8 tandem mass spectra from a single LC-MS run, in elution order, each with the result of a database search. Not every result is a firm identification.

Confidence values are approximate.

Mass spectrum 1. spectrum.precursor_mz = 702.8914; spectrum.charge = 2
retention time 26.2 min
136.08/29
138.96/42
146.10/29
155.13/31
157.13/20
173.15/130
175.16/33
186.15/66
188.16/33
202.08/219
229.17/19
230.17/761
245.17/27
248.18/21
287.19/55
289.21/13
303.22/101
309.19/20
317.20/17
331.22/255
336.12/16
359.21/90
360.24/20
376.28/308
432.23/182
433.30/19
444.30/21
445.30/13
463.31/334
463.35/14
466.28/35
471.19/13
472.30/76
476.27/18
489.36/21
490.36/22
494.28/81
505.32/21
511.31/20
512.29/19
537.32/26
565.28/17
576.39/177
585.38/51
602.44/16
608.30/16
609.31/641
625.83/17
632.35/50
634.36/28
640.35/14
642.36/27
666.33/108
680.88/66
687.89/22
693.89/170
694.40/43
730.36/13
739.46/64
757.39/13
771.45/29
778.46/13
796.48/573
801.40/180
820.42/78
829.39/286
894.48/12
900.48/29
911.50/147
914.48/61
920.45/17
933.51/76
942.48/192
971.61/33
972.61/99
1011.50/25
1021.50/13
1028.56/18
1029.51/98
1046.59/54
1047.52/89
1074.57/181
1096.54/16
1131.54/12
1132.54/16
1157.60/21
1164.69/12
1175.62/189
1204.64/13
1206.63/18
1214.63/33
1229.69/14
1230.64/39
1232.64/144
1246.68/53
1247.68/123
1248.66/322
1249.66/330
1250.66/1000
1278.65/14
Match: [TMT6plex]-TYDGYISK[TMT6plex] (99%)
PTMs: a TMT 6/10/11-plex tag on the N-terminus and a TMT 6/10/11-plex tag on K8 | Bonds covered: 7 of 7 | Cleavage: one end was not made by the enzyme
Assignments:
ion	m/z
cleaved tag	230.17
b3	609.31
y5	796.48
y2	463.31
y1	376.28
b5	829.39
b1	331.22
b6	942.48
y7	1074.57
a5	801.40
y3	576.39
parent-H2O++	693.89
y6	911.50
b4	666.33
a1	303.22
b7	1029.51
b2	494.28
y4	739.46
a6	914.48
a2	466.28
immonium Y	136.08
b7-H2O	1011.50
b2-H2O	476.27
internal YDG	336.12
y5-H2O	778.46
y2-H2O	445.30
y6-NH3	894.48

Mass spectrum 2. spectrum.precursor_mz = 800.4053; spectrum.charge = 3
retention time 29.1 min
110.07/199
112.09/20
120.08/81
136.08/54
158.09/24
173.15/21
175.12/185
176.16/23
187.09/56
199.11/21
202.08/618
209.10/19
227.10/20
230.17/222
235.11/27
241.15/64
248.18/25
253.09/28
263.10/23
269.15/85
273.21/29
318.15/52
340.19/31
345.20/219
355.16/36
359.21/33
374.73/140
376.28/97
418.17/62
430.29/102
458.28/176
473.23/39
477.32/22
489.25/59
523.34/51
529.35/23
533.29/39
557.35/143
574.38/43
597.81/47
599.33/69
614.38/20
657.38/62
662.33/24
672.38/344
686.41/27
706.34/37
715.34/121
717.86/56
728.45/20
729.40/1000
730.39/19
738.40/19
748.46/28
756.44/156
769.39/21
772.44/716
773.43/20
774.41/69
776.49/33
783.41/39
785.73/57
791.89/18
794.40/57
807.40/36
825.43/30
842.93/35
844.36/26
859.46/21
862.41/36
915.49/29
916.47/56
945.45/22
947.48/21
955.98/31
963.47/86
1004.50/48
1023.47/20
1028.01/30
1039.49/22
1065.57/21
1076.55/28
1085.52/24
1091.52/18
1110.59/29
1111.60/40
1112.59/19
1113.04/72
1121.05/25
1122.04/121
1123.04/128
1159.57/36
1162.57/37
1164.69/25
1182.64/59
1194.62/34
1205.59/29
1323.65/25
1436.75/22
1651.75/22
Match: [TMT6plex]-DGSPEFTLEETTDK[TMT6plex]TDR (99%)
PTMs: a TMT 6/10/11-plex tag on the N-terminus and a TMT 6/10/11-plex tag on K14 | Bonds covered: 10 of 16 | Cleavage: one end was not made by the enzyme
Assignments:
ion	m/z
cleaved tag	230.17
b1	345.20
y1	175.12
y4++	374.73
b5	715.34
b7	963.47
immonium F	120.08
b16++	1113.04
b3	489.25
parent-H2O+++	794.40
y8++	597.81
y7++	533.29
b6	862.41
y12++	842.93
y8	1194.62
y14++	955.98
y16++	1028.01
b9	1205.59
y4	748.46
b8	1076.55
y9	1323.65
y9++	662.33
y1-NH3	158.09
y10	1436.75
b7-H2O	945.45
b13	1651.75
y7	1065.57
y11++	769.39
y14-NH3++	947.48
immonium R-NH3	112.09

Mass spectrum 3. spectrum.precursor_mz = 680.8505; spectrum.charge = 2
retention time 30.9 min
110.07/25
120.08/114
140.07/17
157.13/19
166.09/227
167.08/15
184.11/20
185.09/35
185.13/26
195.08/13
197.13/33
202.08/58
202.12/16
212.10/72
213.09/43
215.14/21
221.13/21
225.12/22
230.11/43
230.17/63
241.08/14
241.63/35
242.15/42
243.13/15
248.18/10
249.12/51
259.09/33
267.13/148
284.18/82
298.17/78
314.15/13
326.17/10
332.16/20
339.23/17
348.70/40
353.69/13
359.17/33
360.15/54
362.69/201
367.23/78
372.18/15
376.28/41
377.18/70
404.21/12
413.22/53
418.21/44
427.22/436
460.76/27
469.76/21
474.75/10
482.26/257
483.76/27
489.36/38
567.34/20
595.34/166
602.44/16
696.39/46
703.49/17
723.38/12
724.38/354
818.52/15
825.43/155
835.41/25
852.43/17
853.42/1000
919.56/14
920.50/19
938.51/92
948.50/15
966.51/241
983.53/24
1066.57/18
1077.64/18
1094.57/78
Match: [TMT6plex]-HDLEEIQTF (99%)
PTMs: a TMT 6/10/11-plex tag on the N-terminus | Bonds covered: 8 of 8 | Cleavage: one end was not made by the enzyme
Assignments:
ion	m/z
b5	853.42
b5++	427.22
b4	724.38
b2	482.26
b6	966.51
y1	166.09
b4++	362.69
b3	595.34
a5	825.43
y2	267.13
immonium F	120.08
a6	938.51
b1	367.23
b7	1094.57
internal QT-H2O	212.10
y3-H2O	377.18
cleaved tag	230.17
y2-H2O	249.12
a4	696.39
b5-H2O++	418.21
internal QT	230.11
internal IQ	242.15
internal EE	259.09
b6++	483.76
immonium H	110.07
b5-H2O	835.41
internal LE-H2O	225.12
internal LE-CO	215.14
a3	567.34
a7	1066.57
a1	339.23
internal QT-CO	202.12
b6-H2O	948.50
internal LE	243.13
internal LEE	372.18
internal EE-H2O	241.08
b4-H2O++	353.69
b6-H2O++	474.75

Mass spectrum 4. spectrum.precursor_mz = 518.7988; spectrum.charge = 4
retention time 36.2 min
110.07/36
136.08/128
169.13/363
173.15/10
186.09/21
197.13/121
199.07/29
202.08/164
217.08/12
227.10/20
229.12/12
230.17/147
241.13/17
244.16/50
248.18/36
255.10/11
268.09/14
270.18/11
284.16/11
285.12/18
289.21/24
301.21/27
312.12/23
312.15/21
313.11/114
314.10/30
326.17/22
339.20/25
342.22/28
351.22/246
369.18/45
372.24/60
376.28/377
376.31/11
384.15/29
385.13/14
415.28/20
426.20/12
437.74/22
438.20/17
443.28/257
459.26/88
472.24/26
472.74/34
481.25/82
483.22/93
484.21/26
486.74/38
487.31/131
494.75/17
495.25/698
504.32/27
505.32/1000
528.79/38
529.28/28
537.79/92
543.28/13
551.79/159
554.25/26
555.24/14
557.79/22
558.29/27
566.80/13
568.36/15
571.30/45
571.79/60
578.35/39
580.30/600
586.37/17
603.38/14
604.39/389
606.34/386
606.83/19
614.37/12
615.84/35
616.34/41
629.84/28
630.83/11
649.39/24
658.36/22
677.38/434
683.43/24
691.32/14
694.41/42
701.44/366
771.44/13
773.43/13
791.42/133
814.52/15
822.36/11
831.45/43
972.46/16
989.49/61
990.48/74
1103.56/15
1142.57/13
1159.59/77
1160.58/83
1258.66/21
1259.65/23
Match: [TMT6plex]-AAAYANT[Dehydrated]DLGVLPVEK[TMT6plex] (85%); else [TMT6plex]-AAAYANTD[Dehydrated]LGVLPVEK[TMT6plex] (5%)
The fragments leave the site open.
PTMs: a TMT 6/10/11-plex tag on the N-terminus, dehydration on T7 and a TMT 6/10/11-plex tag on K16 | Bonds covered: 13 of 15
Assignments under the best match:
ion	m/z
y2	505.32
b5	677.38
y3	604.39
b4	606.34
y1	376.28
y4	701.44
internal PV-CO	169.13
b3	443.28
y4++	351.22
cleaved tag	230.17
b6	791.42
y2-H2O	487.31
immonium Y	136.08
internal PV	197.13
internal NT[Dehydrated]D	313.11
b10	1159.59
b8	989.49
b2	372.24
y2-H2O++	244.16
internal T[Dehydrated]DLG	369.18
a4	578.35
internal T[Dehydrated]D	199.07
internal ANT[Dehydrated]D	384.15
y4-H2O++	342.22
b1	301.21
a5	649.39
y4-H2O	683.43
internal PVE	326.17
internal T[Dehydrated]DL	312.15
b11	1258.66
internal AN	186.09
a3	415.28
y3-H2O	586.37
b8-NH3	972.46
y5	814.52
b10-NH3	1142.57
internal DL	229.12
internal NT[Dehydrated]DL	426.20
internal LGV	270.18

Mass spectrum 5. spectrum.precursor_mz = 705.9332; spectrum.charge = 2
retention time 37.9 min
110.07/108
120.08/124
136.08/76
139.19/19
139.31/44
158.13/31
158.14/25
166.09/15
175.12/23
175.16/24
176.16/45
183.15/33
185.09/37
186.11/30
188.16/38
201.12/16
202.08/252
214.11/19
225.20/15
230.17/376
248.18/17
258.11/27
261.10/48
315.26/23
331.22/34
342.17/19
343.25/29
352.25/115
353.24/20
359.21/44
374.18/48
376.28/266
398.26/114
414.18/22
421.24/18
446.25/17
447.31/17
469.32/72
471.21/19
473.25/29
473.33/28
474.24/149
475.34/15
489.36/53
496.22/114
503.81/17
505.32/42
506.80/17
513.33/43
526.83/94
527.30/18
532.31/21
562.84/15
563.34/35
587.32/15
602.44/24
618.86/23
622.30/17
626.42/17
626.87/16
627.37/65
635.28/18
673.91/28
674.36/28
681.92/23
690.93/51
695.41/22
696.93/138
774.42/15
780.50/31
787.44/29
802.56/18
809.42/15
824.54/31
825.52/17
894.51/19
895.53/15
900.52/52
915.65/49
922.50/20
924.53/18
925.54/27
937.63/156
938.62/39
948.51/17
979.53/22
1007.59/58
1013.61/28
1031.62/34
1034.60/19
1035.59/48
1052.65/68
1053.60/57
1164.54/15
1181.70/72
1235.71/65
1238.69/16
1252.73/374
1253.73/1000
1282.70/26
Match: no confident match

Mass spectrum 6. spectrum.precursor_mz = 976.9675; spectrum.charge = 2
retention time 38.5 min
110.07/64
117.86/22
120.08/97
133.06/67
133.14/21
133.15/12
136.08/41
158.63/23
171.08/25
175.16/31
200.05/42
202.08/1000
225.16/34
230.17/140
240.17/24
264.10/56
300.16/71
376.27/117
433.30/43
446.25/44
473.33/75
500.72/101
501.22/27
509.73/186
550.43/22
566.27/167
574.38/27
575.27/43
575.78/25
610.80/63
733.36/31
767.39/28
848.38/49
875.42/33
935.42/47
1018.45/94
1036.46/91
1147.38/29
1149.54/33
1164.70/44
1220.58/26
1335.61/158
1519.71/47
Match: [TMT6plex]-SGETEDSTIADLAVAMN (99%)
PTMs: a TMT 6/10/11-plex tag on the N-terminus | Bonds covered: 10 of 16 | Cleavage: one end was not made by the enzyme
Assignments:
ion	m/z
b11	1335.61
cleaved tag	230.17
b8-H2O	1018.45
b8	1036.46
internal IAD	300.16
y1	133.06
y2	264.10
b6	848.38
b13	1519.71
b7	935.42
b9	1149.54
b5	733.36
b10	1220.58

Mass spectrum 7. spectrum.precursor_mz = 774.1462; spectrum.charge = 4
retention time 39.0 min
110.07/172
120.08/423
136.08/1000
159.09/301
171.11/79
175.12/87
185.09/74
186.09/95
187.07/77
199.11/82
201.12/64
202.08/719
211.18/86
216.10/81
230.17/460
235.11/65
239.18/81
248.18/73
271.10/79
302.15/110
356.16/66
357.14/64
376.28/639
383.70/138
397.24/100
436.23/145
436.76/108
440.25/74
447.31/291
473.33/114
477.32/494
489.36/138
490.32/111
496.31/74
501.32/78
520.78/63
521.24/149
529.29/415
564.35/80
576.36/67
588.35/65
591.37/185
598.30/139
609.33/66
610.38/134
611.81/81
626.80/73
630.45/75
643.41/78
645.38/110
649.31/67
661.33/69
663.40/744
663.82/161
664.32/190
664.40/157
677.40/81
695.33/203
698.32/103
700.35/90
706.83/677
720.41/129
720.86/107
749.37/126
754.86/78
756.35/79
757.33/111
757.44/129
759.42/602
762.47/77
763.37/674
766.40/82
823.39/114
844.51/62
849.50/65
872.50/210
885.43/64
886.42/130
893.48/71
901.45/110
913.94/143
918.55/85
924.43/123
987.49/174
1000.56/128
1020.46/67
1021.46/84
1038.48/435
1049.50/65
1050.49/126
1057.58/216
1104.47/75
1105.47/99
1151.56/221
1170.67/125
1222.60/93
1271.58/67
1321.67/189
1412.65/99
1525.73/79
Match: [TMT6plex]-GHLDNISN[Deamidated]NMLIGAVNAYNMETNK[TMT6plex] with an M+1 precursor (35%); else [TMT6plex]-GHLDNISNN[Deamidated]MLIGAVNAYNMETNK[TMT6plex] with an M+1 precursor (35%); else another sequence or form (30%)
Assignments under the best match:
ion	m/z
immonium Y	136.08
y1	376.28
cleaved tag	230.17
b10++ M+1	664.32
y3	591.37
immonium H	110.07
b10++	663.82
b9++	598.30
b5++	383.70
y4	720.41
b5-NH3	749.37
y2	490.32
b5	766.40
b6++	440.25

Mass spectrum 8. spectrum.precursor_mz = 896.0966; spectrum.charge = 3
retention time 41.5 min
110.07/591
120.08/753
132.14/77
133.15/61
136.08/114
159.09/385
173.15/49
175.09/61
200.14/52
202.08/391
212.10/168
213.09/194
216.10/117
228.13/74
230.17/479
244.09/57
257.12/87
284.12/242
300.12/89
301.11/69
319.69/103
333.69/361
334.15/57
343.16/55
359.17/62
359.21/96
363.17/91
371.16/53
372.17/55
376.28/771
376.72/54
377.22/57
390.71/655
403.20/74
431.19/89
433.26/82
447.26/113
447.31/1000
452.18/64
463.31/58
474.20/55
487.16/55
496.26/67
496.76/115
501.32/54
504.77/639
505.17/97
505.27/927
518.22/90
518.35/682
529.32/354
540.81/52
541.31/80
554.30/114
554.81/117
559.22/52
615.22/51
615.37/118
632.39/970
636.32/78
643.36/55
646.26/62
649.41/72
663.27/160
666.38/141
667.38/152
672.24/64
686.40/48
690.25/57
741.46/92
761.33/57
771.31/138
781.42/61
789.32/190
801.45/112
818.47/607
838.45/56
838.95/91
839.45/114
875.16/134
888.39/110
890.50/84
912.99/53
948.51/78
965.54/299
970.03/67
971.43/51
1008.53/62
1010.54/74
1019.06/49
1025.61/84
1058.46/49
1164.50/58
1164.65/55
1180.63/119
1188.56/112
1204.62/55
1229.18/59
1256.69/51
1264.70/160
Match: SGGMGDQGVVTSPDAFSQFWNAAK[TMT6plex] (90%)
PTMs: a TMT 6/10/11-plex tag on K24 | Bonds covered: 11 of 23
Assignments:
ion	m/z
y2	447.31
y4	632.39
y1	376.28
immonium F	120.08
y3	518.35
y5	818.47
cleaved tag	230.17
immonium W	159.09
y6	965.54
internal PDA	284.12
internal PD	213.09
b9	789.32
b9-H2O	771.31
y8	1180.63
y4-NH3	615.37
internal SQ	216.10
y5-NH3	801.45
b10	888.39
b6	505.17
internal FSQ	363.17
internal PDAFS	518.22
internal SPD	300.12
internal PDAF	431.19
internal NAA	257.12
y6-NH3	948.51
internal GDQ	301.11
b8-H2O	672.24
b8	690.25
internal FW	334.15
a9	761.33
internal DQ	244.09
internal WNA	372.17
b6-H2O	487.16
y3-NH3	501.32
internal SPDA	371.16
b7-H2O	615.22
b11-H2O	971.43
b12-H2O	1058.46

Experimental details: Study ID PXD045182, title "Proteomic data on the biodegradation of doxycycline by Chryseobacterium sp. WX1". The biological source of the sample is Chryseobacterium sp. P567. The sample: strain: WX1; material: cells; time: 24 h; medium: doxycycline degradation medium. The enzyme used for digestion was trypsin. Acquisition: HCD on Orbitrap Exploris 480.